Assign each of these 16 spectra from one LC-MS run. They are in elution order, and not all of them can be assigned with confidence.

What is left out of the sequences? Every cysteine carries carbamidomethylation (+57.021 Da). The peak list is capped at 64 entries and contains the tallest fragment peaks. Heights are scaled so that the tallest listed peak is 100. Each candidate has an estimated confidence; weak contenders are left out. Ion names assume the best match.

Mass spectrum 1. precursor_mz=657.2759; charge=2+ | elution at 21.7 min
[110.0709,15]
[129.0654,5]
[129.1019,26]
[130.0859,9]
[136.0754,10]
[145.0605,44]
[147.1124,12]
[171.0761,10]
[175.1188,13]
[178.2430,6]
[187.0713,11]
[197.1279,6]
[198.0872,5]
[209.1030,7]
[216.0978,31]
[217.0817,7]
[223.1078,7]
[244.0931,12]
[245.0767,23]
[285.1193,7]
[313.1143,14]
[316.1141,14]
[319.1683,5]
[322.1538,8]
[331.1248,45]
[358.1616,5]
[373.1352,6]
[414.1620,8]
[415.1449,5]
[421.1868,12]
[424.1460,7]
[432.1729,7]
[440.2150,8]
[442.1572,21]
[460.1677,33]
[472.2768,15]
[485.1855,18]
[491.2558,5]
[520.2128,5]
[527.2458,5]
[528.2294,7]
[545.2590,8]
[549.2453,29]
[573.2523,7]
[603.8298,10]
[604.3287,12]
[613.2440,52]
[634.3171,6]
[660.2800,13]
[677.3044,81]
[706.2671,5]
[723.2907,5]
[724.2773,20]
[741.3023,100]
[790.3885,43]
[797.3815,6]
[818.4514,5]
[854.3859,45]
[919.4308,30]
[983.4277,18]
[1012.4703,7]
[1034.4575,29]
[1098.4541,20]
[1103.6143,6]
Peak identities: 175.1188 y1 | 322.1538 y2 | 485.1855 y3 | 613.2440 y4 | 741.3023 y5 | 854.3859 y6 | 983.4277 y7 | 1098.4541 y8 | 145.0605 b2 | 216.0978 b3 | 331.1248 b4 | 460.1677 b5 | 573.2523 b6 | 421.1868 y3-CH4SO | 549.2453 y4-CH4SO | 677.3044 y5-CH4SO | 724.2773 y5-NH3 | 790.3885 y6-CH4SO | 919.4308 y7-CH4SO | 1034.4575 y8-CH4SO | 198.0872 b3-H2O | 313.1143 b4-H2O | 442.1572 b5-H2O | 432.1729 a5 | 545.2590 a6 | 129.0654 int(GA) | 187.0713 int(AD) | 217.0817 int(DE-CO) | 244.0931 int(GAD) | 245.0767 int(DE) | 316.1141 int(ADE) | 358.1616 int(DEI) | 373.1352 int(GADE)
First choice: SGADEIQQM(diox)M(ox)R, probability 0.90
Theoretical neutral mass: 1312.5388 Da | Cleavages seen: 9 of 10 | Measured neutral mass: 1312.537 Da

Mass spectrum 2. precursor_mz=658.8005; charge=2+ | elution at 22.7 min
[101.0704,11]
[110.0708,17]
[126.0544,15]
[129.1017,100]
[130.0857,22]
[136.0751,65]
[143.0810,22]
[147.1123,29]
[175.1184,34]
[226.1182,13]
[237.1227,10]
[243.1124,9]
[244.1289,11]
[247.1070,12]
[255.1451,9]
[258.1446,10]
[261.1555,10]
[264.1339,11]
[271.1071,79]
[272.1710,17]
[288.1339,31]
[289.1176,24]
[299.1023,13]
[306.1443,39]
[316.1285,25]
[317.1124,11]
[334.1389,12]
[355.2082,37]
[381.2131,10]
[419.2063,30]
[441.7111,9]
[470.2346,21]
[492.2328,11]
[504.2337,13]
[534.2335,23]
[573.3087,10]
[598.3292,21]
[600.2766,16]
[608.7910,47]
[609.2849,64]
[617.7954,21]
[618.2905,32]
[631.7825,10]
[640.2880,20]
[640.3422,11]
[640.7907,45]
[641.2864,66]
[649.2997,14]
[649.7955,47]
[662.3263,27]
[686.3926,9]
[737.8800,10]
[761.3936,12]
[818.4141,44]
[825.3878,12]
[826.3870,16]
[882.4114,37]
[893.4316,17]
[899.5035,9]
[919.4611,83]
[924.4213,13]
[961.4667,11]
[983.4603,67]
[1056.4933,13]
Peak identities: 175.1184 y1 | 272.1710 y2 | 419.2063 y3 | 534.2335 y4 | 662.3263 y5 | 825.3878 y6 | 882.4114 y7 | 441.7111 y7²⁺ | 983.4603 y8 | 492.2328 y8²⁺ | 334.1389 b2 | 255.1451 y2-NH3 | 355.2082 y3-CH4SO | 470.2346 y4-CH4SO | 598.3292 y5-CH4SO | 761.3936 y6-CH4SO | 818.4141 y7-CH4SO | 919.4611 y8-CH4SO | 316.1285 b2-H2O | 317.1124 b2-NH3 | 143.0810 a1 | 306.1443 a2 | 649.7955 precursor-H2O²⁺ | 101.0704 imm(Q) | 136.0751 imm(Y)
First choice: (ac)-QYTGYKDM(ox)PR, probability 0.40
Measured neutral mass: 1315.586 Da

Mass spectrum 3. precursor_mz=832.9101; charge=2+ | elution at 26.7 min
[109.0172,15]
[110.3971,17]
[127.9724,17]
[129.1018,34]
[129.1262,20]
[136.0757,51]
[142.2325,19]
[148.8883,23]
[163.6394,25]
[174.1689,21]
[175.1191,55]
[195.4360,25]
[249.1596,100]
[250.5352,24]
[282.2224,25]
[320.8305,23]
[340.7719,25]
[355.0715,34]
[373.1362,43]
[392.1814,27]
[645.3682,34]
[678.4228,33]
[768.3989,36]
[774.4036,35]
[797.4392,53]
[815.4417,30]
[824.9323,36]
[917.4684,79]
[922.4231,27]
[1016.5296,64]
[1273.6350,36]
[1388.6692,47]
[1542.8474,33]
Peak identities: 175.1191 y1 | 645.3682 y5 | 774.4036 y6 | 917.4684 y7 | 1016.5296 y8 | 1273.6350 y10 | 1388.6692 y11 | 392.1814 b3 | 249.1596 a2 | 373.1362 int(DEQ) | 136.0757 imm(Y)
First choice: YIDEQVE(me)EEKNVR, probability 0.85
Theoretical neutral mass: 1663.8053 Da | Cleavages seen: 7 of 12 | Measured neutral mass: 1663.806 Da

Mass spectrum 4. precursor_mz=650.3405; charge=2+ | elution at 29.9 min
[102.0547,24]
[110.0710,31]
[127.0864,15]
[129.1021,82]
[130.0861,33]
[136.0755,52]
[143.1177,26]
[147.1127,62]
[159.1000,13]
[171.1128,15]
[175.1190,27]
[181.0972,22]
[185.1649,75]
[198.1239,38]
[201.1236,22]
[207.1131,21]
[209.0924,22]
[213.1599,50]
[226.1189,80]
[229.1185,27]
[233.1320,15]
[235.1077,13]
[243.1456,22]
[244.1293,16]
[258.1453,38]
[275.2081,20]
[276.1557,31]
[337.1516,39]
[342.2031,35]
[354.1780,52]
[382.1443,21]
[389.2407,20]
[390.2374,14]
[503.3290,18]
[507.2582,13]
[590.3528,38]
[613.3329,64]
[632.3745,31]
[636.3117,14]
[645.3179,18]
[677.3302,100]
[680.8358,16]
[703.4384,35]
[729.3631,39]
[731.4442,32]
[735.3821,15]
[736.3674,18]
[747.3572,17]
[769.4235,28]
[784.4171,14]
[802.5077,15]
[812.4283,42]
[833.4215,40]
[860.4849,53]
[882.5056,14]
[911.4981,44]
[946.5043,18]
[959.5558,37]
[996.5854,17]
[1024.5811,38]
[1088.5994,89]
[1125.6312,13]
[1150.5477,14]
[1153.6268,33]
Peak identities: 147.1127 y1 | 677.3302 y6 | 833.4215 y8 | 946.5043 y9 | 226.1189 b2 | 354.1780 b3 | 129.1021 y1-H2O | 130.0861 y1-NH3 | 201.1236 y2-NH3 | 613.3329 y6-CH4SO | 769.4235 y8-CH4SO | 882.5056 y9-CH4SO | 209.0924 b2-NH3 | 337.1516 b3-NH3 | 507.2582 b5-NH3 | 127.0864 a1 | 198.1239 a2
First choice: (+26)-QAQIGVPTM(ox)NAK, probability 0.35
Measured neutral mass: 1298.666 Da

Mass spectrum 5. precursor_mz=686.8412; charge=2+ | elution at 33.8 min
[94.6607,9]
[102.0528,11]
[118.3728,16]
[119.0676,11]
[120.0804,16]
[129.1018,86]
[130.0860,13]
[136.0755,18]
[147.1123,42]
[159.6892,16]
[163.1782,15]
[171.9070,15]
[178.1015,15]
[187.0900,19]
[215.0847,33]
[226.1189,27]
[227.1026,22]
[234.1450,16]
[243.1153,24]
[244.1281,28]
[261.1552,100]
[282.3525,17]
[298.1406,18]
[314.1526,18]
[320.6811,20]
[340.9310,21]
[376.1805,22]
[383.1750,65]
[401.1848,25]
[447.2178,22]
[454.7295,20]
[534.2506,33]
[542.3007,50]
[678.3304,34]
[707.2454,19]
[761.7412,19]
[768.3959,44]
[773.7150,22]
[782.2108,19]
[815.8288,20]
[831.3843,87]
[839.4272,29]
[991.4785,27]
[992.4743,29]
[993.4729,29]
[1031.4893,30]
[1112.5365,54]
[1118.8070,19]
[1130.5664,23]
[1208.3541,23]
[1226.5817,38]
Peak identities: 147.1123 y1 | 261.1552 y2 | 376.1805 y3 | 447.2178 y4 | 534.2506 y5 | 831.3843 y8 | 1031.4893 y10 | 542.3007 b5 | 768.3959 b7 | 839.4272 b8 | 1112.5365 b11 | 1226.5817 b12 | 129.1018 y1-H2O | 130.0860 y1-NH3 | 244.1281 y2-NH3 | 678.3304 precursor-NH3²⁺ | 227.1026 int(PE) | 298.1406 int(PEA)
First choice: (+26)-MIASLPEASADNK, probability 0.85
Theoretical neutral mass: 1371.6704 Da | Cleavages seen: 8 of 12 | Measured neutral mass: 1371.668 Da

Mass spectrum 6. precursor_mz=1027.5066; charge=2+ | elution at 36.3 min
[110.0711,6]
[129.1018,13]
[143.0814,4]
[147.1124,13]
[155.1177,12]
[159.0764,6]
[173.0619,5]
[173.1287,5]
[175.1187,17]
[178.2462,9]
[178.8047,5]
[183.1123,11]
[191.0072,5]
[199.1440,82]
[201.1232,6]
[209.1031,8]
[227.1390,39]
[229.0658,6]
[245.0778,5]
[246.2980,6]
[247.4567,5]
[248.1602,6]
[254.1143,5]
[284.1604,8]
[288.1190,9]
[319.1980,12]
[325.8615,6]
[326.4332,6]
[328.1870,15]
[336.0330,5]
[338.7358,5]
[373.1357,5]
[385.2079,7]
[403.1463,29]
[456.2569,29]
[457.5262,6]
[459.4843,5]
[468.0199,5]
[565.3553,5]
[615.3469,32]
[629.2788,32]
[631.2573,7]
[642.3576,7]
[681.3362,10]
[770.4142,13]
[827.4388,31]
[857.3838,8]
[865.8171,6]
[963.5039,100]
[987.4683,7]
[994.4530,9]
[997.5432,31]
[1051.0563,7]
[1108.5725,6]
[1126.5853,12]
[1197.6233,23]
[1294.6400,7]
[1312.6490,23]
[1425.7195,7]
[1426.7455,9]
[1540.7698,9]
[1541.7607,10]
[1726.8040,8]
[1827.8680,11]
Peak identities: 147.1124 y1 | 248.1602 y2 | 319.1980 y3 | 456.2569 y4 | 642.3576 y6 | 770.4142 y8 | 827.4388 y9 | 997.5432 y11 | 1126.5853 y12 | 1197.6233 y13 | 1312.6490 y14 | 1540.7698 y16 | 1827.8680 y19 | 227.1390 b2 | 328.1870 b3 | 385.2079 b4 | 629.2788 b6 | 857.3838 b8 | 129.1018 y1-H2O | 1108.5725 y12-H2O | 1294.6400 y14-H2O | 199.1440 a2 | 159.0764 int(TG) | 173.1287 int(VT-CO) | 183.1123 int(VT-H2O) | 201.1232 int(VT) | 209.1031 int(HA) | 245.0778 int(ED) | 288.1190 int(TGE) | 373.1357 int(DAEG) | 403.1463 int(TGED) | 110.0711 imm(H) | 1541.7607 y16 isotope
First choice: (+26)-TVTGEDIDAEGLGGASVHATK, probability 0.85
Theoretical neutral mass: 2052.9964 Da | Cleavages seen: 16 of 20 | Measured neutral mass: 2052.999 Da

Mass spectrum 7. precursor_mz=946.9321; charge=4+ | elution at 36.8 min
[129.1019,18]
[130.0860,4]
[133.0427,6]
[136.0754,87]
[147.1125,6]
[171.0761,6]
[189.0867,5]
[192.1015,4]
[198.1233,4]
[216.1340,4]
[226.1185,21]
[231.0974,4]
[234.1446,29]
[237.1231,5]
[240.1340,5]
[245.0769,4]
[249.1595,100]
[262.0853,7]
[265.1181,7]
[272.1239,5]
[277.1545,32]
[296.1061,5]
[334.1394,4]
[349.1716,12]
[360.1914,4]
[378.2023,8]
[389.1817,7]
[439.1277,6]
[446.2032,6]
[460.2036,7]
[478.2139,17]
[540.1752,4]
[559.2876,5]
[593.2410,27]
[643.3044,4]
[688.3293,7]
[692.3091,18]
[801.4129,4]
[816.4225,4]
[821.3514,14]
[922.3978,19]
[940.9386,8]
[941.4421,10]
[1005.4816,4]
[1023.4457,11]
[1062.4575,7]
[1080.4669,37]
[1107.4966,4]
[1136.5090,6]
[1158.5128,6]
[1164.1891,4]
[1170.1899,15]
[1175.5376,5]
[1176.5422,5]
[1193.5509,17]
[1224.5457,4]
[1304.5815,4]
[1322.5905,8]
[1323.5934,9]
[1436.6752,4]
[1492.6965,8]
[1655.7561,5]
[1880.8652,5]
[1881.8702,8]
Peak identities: 147.1125 y1 | 234.1446 y2 | 349.1716 y3 | 478.2139 y4 | 593.2410 y5 | 692.3091 y6 | 821.3514 y7 | 922.3978 y8 | 1023.4457 y9 | 1080.4669 y10 | 1193.5509 y11 | 1322.5905 y12 | 1492.6965 y14 | 1655.7561 y15 | 1880.8652 y17 | 940.9386 y17²⁺ | 277.1545 b2 | 378.2023 b3 | 129.1019 y1-H2O | 130.0860 y1-NH3 | 216.1340 y2-H2O | 460.2036 y4-H2O | 231.0974 y4-NH3²⁺ | 1062.4575 y10-H2O | 1175.5376 y11-H2O | 1304.5815 y12-H2O | 360.1914 b3-H2O | 249.1595 a2 | 171.0761 int(TS-H2O) | 189.0867 int(TS) | 198.1233 int(PQ-CO) | 226.1185 int(PQ) | 237.1231 int(YT-CO) | 245.0769 int(DE) | 262.0853 int(TC) | 265.1181 int(YT) | 389.1817 int(PQY) | 439.1277 int(CYD) | 446.2032 int(PQYG) | 540.1752 int(TCYD) | 559.2876 int(PQYGL) | 688.3293 int(PQYGLE) | 133.0427 imm(C(cam)) | 136.0754 imm(Y) | 941.4421 y17²⁺ isotope | 1176.5422 y11-H2O isotope | 1323.5934 y12 isotope | 1881.8702 y17 isotope
First choice: IYTSTCYDENGKDVEKPQYGLELGTTEVDEDSK via the M+1 peak, probability 0.85
Theoretical neutral mass: 3782.6993 Da | Cleavages seen: 17 of 32 | Measured neutral mass: 3783.699 Da (M+1 peak)

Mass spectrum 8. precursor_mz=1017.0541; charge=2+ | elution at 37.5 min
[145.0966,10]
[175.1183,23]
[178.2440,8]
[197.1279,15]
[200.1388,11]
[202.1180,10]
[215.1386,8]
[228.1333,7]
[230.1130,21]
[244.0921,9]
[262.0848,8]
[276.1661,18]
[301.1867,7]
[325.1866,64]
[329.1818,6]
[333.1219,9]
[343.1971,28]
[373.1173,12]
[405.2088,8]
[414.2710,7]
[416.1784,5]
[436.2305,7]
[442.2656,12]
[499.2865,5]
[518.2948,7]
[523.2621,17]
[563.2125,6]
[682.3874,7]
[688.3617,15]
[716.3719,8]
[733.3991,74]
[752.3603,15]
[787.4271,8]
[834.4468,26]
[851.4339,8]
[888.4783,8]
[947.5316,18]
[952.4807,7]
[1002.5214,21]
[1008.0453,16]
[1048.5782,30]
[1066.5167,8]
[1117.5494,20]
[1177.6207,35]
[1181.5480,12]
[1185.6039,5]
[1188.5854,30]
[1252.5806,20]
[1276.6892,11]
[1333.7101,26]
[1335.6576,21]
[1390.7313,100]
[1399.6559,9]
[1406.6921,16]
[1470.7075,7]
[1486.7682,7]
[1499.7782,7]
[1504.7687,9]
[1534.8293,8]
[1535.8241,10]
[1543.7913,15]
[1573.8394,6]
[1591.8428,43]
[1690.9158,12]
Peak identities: nothing assigned
First choice: no confident match
Measured neutral mass: 2032.094 Da

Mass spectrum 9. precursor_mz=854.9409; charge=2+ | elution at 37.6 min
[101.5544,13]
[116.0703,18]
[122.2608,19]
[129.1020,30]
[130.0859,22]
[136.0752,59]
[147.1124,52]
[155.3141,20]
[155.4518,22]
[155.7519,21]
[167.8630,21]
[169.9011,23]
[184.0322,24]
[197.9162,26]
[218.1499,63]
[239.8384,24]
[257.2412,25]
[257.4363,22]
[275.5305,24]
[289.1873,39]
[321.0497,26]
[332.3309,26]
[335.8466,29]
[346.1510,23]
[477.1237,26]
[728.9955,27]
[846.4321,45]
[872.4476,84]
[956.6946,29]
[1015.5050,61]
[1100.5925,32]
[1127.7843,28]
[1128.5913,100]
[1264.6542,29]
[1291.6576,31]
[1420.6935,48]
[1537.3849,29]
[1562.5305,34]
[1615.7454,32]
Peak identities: 147.1124 y1 | 218.1499 y2 | 289.1873 y3 | 872.4476 b8 | 1015.5050 b9 | 1128.5913 b10 | 1291.6576 b11 | 1420.6935 b12 | 129.1020 y1-H2O | 130.0859 y1-NH3 | 1100.5925 a10 | 846.4321 precursor-NH3²⁺ | 136.0752 imm(Y)
First choice: RLTSLGEDE(me)LYEAAK, probability 0.90
Theoretical neutral mass: 1707.8679 Da | Cleavages seen: 7 of 14 | Measured neutral mass: 1707.867 Da

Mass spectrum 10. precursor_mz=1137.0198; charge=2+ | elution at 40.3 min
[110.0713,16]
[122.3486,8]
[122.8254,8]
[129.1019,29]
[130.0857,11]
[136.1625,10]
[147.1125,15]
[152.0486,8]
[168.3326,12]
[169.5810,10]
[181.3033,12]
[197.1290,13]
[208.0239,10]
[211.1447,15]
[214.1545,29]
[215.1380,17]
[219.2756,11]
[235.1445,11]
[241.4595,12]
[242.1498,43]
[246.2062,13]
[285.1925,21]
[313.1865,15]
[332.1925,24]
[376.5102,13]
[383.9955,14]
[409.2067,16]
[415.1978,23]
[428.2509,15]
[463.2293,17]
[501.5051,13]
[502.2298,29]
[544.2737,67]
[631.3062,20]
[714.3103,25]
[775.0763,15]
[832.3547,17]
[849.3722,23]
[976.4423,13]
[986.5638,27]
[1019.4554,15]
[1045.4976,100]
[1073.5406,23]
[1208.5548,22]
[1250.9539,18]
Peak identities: 147.1125 y1 | 332.1925 y3 | 544.2737 y5 | 631.3062 y6 | 849.3722 y7 | 1045.4976 y9 | 1208.5548 y10 | 242.1498 b2 | 129.1019 y1-H2O | 130.0857 y1-NH3 | 832.3547 y7-NH3 | 976.4423 b9-H2O | 214.1545 a2 | 197.1290 int(PV) | 215.1380 int(LT) | 415.1978 int(PVW(diox)) | 502.2298 int(PVW(diox)S) | 714.3103 int(PVW(diox)SPD)
First choice: QLTTNSAYDAYPVW(diox)SPDGQK, probability 0.40
Measured neutral mass: 2272.025 Da

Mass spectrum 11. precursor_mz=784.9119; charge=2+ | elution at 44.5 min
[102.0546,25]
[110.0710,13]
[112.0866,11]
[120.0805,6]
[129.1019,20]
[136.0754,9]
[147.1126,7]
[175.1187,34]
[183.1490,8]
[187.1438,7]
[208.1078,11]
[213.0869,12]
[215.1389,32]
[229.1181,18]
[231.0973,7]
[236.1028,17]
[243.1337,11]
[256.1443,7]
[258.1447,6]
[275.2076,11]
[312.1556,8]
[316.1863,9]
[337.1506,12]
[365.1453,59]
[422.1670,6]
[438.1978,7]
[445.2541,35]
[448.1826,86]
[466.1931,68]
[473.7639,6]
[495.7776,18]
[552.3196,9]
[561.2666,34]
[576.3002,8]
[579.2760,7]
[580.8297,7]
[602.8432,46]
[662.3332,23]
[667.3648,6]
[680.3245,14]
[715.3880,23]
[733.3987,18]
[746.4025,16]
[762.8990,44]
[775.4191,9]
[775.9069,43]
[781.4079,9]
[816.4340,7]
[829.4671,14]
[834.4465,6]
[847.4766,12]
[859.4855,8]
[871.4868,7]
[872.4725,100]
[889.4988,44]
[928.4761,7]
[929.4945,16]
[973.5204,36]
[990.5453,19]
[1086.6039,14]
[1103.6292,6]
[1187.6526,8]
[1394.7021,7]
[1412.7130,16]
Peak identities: nothing assigned
First choice: no confident match
Measured neutral mass: 1567.809 Da

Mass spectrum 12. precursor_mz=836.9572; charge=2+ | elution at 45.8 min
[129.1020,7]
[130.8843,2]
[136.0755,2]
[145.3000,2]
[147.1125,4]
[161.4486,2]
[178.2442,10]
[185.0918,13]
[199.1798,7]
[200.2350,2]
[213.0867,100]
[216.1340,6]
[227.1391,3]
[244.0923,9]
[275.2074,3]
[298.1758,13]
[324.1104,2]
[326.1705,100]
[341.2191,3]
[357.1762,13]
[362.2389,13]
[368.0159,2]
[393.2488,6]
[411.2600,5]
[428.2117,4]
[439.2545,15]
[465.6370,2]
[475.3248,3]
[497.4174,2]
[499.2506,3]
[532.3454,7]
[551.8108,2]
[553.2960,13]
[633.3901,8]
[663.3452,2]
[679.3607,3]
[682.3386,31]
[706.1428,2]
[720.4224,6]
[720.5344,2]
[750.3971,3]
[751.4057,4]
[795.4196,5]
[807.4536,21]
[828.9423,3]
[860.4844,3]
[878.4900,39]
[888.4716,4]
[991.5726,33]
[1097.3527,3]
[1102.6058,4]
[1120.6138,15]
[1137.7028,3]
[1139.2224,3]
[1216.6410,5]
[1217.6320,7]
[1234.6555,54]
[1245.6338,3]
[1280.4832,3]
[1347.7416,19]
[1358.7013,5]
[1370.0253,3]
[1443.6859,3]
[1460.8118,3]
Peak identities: 147.1125 y1 | 275.2074 y2 | 362.2389 y3 | 475.3248 y4 | 532.3454 y5 | 633.3901 y6 | 720.4224 y7 | 807.4536 y8 | 878.4900 y9 | 991.5726 y10 | 1120.6138 y11 | 1234.6555 y12 | 1347.7416 y13 | 1460.8118 y14 | 213.0867 b2 | 326.1705 b3 | 439.2545 b4 | 553.2960 b5 | 682.3386 b6 | 795.4196 b7 | 129.1020 y1-H2O | 860.4844 y9-H2O | 1102.6058 y11-H2O | 551.8108 y11-H2O²⁺ | 1216.6410 y12-H2O | 1217.6320 y12-NH3 | 185.0918 a2 | 298.1758 a3 | 411.2600 a4 | 216.1340 int(SK) | 244.0923 int(NE) | 341.2191 int(IIN) | 357.1762 int(INE) | 428.2117 int(NEIA)
First choice: (+26)-ADIINEIASSTGISKK, probability 0.90
Theoretical neutral mass: 1671.9043 Da | Cleavages seen: 14 of 15 | Measured neutral mass: 1671.900 Da

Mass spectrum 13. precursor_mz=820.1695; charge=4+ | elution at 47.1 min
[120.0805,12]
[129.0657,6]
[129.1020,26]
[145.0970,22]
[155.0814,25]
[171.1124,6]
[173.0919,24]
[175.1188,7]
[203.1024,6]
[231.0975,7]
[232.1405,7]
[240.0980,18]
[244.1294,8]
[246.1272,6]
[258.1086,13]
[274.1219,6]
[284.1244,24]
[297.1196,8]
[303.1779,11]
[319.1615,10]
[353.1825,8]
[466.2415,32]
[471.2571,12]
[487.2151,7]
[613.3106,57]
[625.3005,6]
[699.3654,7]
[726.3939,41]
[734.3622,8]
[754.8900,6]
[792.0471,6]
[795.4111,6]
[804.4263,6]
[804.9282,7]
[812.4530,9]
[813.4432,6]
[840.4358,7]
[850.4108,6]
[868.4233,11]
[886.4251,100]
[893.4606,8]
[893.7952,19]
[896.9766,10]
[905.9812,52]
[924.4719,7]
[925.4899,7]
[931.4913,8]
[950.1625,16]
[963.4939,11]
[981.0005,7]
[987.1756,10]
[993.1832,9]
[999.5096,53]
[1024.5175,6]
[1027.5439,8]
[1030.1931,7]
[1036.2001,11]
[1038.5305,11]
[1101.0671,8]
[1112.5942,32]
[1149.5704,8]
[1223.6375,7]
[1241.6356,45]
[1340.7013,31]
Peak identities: nothing assigned
First choice: no peptide assigned
Measured neutral mass: 3276.649 Da

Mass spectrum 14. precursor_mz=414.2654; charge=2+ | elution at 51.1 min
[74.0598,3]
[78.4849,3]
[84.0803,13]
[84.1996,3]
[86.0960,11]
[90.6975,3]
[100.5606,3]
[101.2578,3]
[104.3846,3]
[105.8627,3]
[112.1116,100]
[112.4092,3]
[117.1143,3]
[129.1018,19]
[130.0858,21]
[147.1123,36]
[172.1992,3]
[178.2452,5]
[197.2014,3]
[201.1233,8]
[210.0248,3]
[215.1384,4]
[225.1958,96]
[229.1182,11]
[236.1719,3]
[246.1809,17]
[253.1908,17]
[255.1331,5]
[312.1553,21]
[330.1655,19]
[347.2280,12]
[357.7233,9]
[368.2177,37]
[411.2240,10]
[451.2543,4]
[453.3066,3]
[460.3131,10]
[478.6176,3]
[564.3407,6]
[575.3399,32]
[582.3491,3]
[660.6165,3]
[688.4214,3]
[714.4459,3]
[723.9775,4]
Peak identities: 147.1123 y1 | 246.1809 y2 | 347.2280 y3 | 460.3131 y4 | 575.3399 y5 | 688.4214 y6 | 253.1908 b2 | 368.2177 b3 | 582.3491 b5 | 129.1018 y1-H2O | 130.0858 y1-NH3 | 564.3407 b5-H2O | 112.1116 a1 | 225.1958 a2 | 201.1233 int(TV) | 215.1384 int(LT) | 229.1182 int(ID) | 312.1553 int(DLT-H2O) | 330.1655 int(DLT) | 74.0598 imm(T) | 84.0803 imm(K-NH3) | 86.0960 imm(L/I)
First choice: (+26)-LIDLTVK, probability 0.90
Theoretical neutral mass: 826.5164 Da | Cleavages seen: 6 of 6 | Measured neutral mass: 826.516 Da

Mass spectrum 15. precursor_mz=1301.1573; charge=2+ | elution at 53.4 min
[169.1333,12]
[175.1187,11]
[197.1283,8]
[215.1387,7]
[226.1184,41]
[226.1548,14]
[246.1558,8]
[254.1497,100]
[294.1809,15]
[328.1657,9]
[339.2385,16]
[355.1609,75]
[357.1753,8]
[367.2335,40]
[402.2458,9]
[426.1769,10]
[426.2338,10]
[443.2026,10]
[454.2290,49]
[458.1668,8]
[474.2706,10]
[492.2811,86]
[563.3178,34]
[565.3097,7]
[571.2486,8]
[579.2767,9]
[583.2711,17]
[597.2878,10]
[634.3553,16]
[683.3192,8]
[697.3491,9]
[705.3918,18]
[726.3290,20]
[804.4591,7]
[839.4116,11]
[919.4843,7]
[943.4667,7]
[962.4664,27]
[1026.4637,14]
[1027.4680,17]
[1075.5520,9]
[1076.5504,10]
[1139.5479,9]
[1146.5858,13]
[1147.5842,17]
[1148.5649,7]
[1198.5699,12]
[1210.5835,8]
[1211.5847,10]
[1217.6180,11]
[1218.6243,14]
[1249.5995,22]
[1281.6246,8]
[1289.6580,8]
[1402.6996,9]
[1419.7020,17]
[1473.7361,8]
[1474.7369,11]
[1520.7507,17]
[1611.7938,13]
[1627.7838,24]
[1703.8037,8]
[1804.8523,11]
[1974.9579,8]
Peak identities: 294.1809 y2 | 492.2811 y4 | 563.3178 y5 | 634.3553 y6 | 705.3918 y7 | 804.4591 y8 | 919.4843 y9 | 1148.5649 y11 | 1249.5995 y12 | 1419.7020 y14 | 1520.7507 y15 | 597.2878 b5 | 839.4116 b7 | 474.2706 y4-H2O | 579.2767 b5-H2O | 215.1387 a2 | 355.1609 int(PQE) | 357.1753 int(QEV) | 454.2290 int(PQEV) | 726.3290 int(PQEVE(me)E)
First choice: EIPQEVE(me)ELTGITNDDVAAAPTFK, probability 0.80 / EIPQEVEE(me)LTGITNDDVAAAPTFK, probability 0.05
Too few site-determining ions to place the modification firmly.
Measured neutral mass: 2600.300 Da

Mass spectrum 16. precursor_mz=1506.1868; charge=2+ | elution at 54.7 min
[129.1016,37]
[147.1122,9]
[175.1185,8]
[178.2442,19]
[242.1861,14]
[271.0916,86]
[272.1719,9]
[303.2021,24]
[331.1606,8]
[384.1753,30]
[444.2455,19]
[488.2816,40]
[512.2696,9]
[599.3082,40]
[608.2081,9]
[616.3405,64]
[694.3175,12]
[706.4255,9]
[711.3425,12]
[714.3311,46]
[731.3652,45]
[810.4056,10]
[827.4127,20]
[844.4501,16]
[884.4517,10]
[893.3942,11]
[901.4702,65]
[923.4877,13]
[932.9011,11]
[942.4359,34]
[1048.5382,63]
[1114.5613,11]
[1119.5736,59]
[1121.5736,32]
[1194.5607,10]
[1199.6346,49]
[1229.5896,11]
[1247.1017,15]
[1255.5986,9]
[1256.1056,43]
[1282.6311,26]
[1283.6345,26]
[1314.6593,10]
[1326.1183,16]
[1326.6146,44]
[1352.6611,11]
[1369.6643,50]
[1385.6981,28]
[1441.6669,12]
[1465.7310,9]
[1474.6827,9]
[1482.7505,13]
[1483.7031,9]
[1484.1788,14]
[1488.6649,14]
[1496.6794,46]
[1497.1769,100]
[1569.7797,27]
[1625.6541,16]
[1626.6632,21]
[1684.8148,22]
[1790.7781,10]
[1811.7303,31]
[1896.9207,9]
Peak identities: 175.1185 y1 | 711.3425 y7 | 810.4056 y8 | 923.4877 y9 | 1199.6346 y11 | 1314.6593 y12 | 1385.6981 y13 | 1326.1183 y23²⁺ | 893.3942 b7 | 1625.6541 b13 | 1811.7303 b15 | 694.3175 y7-NH3 | 1483.7031 y14-NH3 | 1496.6794 precursor-H2O²⁺ | 1497.1769 precursor-NH3²⁺ | 1326.6146 y23²⁺ isotope | 1626.6632 b13 isotope
First choice: ETETRFETNLCEDADYIIVSFGSASR via the M+1 peak, probability 0.90
Theoretical neutral mass: 3009.3662 Da | Cleavages seen: 9 of 25 | Measured neutral mass: 3010.359 Da (M+1 peak)

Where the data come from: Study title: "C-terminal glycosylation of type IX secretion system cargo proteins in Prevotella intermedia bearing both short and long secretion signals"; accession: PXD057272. Taxonomy: Prevotella intermedia ATCC 25611 = DSM 20706. The study characterises C-terminal glycosylation and signal cleavage of type IX secretion system cargo proteins in Prevotella intermedia, which carry short or long C-terminal signal domains. Membrane and outer membrane vesicle fractions were partially deglycosylated, separated by SDS-PAGE into gel segments and analysed by LC-MS/MS; culture fluid proteins below 10 kDa were analysed to locate cleavage sites. The sample: strain: ATCC 25611; medium: brain-heart infusion and tryptic soy broth with hemin, vitamin K and cysteine; time: 24 h growth. Enzymatic digestion was performed using trypsin. Note that the instrument was Orbitrap Fusion Lumos.